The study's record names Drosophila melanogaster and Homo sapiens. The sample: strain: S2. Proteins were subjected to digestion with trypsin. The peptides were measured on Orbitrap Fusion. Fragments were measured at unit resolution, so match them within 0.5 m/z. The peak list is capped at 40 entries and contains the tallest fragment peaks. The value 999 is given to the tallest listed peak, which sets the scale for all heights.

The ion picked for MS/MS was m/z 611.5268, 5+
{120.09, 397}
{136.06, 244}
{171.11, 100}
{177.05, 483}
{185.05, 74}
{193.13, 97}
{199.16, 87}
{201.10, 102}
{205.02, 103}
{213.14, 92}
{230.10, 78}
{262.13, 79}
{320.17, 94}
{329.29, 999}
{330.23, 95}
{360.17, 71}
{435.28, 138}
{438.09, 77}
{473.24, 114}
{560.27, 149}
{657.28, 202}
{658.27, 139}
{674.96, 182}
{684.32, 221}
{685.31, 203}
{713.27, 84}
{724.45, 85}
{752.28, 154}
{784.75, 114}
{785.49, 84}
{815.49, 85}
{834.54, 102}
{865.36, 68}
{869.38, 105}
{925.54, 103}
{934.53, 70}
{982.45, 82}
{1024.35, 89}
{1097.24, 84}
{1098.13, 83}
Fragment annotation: 360.17 is y3 +KGR | 473.24 is y4 +I | 560.27 is y5 +S | 657.28 is y6 +P | 329.29 is y6 2+ | 869.38 is y8 +PD | 435.28 is y8 2+ | 982.45 is y9 +L | 205.02 is b2 +GF | 262.13 is b3 +G | 213.14 is b4 2+ +Y | 177.05 is a2 | 120.09 is immonium F | 136.06 is immonium Y
Putative peptide: GFGYVELENREDLIHVLSLPDPSIKGR
Certainty: fairly high
Elemental formula: C137H217N37O42
Monoisotopic mass: 3052.5982 Da
Matched intensity: 54%
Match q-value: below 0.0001
Protein match: Eukaryotic initiation factor 4B (eIF4B, Q7PLL3)
Position in protein: 122-148
Organism: Drosophila melanogaster
Order taken from the database: G1-F2, V5-S18, P20-D21, K25-R27